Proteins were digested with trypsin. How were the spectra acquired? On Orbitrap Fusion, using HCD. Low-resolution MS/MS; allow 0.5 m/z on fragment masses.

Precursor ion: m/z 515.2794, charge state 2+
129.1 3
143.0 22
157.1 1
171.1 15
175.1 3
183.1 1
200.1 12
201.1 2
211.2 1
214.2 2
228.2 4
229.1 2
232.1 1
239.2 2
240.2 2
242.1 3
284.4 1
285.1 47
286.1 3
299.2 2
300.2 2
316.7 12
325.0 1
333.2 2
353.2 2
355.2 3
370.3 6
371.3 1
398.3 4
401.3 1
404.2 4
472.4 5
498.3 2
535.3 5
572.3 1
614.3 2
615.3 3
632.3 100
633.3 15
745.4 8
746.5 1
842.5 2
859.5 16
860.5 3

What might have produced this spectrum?
AVNLPMATGR (confidence 99%)

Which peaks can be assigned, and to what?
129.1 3 unknown
143.0 22 a2
157.1 1 unknown
171.1 15 b2
175.1 3 y1
183.1 1 unknown
200.1 12 unknown
201.1 2 unknown
211.2 1 unknown
214.2 2 y2-H2O
228.2 4 unknown
229.1 2 unknown
232.1 1 unknown
239.2 2 unknown
240.2 2 unknown
242.1 3 unknown
284.4 1 unknown
285.1 47 b3
286.1 3 unknown
299.2 2 unknown
300.2 2 unknown
316.7 12 y6^2
325.0 1 unknown
333.2 2 y3
353.2 2 unknown
355.2 3 unknown
370.3 6 a4
371.3 1 unknown
398.3 4 b4
401.3 1 unknown
404.2 4 y4
472.4 5 unknown
498.3 2 unknown
535.3 5 y5
572.3 1 unknown
614.3 2 unknown
615.3 3 y6-NH3
632.3 100 y6
633.3 15 y6 M+1
745.4 8 y7
746.5 1 y7 M+1
842.5 2 unknown
859.5 16 y8
860.5 3 y8 M+1